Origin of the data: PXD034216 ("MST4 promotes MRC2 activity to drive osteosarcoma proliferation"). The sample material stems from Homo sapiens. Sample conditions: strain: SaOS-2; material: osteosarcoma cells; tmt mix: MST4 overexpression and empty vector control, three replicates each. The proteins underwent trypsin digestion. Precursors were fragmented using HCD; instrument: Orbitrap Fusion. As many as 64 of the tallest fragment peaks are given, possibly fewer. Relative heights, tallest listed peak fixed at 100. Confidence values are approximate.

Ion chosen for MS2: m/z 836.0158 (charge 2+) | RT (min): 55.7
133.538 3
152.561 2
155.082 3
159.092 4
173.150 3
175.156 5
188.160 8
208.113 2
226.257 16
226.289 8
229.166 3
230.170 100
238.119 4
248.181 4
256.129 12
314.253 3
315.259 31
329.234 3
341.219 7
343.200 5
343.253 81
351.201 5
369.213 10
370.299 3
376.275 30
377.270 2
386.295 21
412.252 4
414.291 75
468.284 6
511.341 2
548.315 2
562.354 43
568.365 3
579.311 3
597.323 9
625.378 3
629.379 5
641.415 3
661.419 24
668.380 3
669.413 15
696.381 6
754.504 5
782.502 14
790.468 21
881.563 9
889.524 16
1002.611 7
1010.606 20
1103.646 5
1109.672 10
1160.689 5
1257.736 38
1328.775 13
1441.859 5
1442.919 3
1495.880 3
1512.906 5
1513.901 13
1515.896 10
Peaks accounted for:
int. PG	155.082
imm. W	159.092
whole tag	230.170
int. PGT-18	238.119
int. PGT	256.129
a1	315.259
b1	343.253
int. PGTI	369.213
y1	376.275
a2	386.295
b2	414.291
int. PGTIV	468.284
b3	511.341
y2	562.354
b4	568.365
int. PGTIVE	597.323
y9^2+	629.379
a5	641.415
y3	661.419
b5	669.413
a6	754.504
b6	782.502
y4	790.468
b7	881.563
y5	889.524
y6	1002.611
b8	1010.606
b9	1109.672
y8	1160.689
y9	1257.736
y10	1328.775
Potential peptides:
* [TMT6plex]-LAPGTIVEVWK[TMT6plex] 99%
Modifications: a TMT 6/10/11-plex tag on the N-terminus and a TMT 6/10/11-plex tag on K11
Formula: C74[13C]8H133N15[15N]2O19
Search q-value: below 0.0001
Order taken from the database: none